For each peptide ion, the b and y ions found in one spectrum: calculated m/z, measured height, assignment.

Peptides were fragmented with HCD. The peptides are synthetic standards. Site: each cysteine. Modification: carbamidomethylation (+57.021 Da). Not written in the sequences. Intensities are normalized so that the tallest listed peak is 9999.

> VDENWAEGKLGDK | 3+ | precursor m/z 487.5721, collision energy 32
147.113   4707 y(1)
215.103   3332 b(2)
309.184   588 y(6)++
319.161   2981 y(3)
409.224   794 y(8)++
432.245   3098 y(4)
502.264   2206 y(9)++
559.285   3911 y(10)++
617.362   6616 y(6)
623.807   1595 y(11)++
681.320   5395 y(12)++
746.404   7216 y(7)
817.441   9999 y(8)
1003.521   2805 y(9)

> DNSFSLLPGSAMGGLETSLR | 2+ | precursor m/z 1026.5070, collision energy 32
175.119   204 y(1)
230.077   223 b(2)
317.109   294 b(3)
464.178   198 b(4)
476.283   292 y(4)
551.210   157 b(5)
605.325   112 y(5)
638.322   318 y(13)++
664.294   181 b(6)
694.864   133 y(14)++
775.431   86 y(7)
777.378   137 b(7)
832.452   369 y(8)
963.493   293 y(9)
1034.530   293 y(10)
1121.562   211 y(11)
1178.583   339 y(12)
1275.636   9999 y(13)
1388.720   1239 y(14)
1501.804   351 y(15)
1588.836   310 y(16)
1735.905   89 y(17)

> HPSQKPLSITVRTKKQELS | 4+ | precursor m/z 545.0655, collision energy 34
106.050   1410 y(1)
110.071   9999 imm. H
219.134   547 y(2)
235.119   3772 b(2)
289.656   184 b(5)++
322.151   632 b(3)
338.182   775 b(6)++
394.724   596 b(7)++
438.240   408 b(8)++
450.210   397 b(4)
533.986   1005 y(14)+++
544.825   2364 y(9)++
545.306   6074 b(10)++
578.305   580 b(5)
595.349   340 y(10)++
648.381   503 y(17)+++
651.891   481 y(11)++
680.732   2456 y(18)+++
691.404   937 b(18)+++
695.407   2812 y(12)++
751.949   1064 y(13)++
800.475   3523 y(14)++
864.523   433 y(15)++

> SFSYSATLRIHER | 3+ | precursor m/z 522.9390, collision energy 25
175.119   92 y(1)
235.108   1181 b(2)
322.140   233 b(3)
355.706   9 y(5)++
412.248   18 y(6)++
441.220   9 y(3)
462.772   82 y(7)++
498.291   232 y(8)++
507.256   11 b(9)++
541.807   1082 y(9)++
554.305   18 y(4)
572.235   10 b(5)
623.339   1462 y(10)++
666.855   9999 y(11)++
740.389   205 y(12)++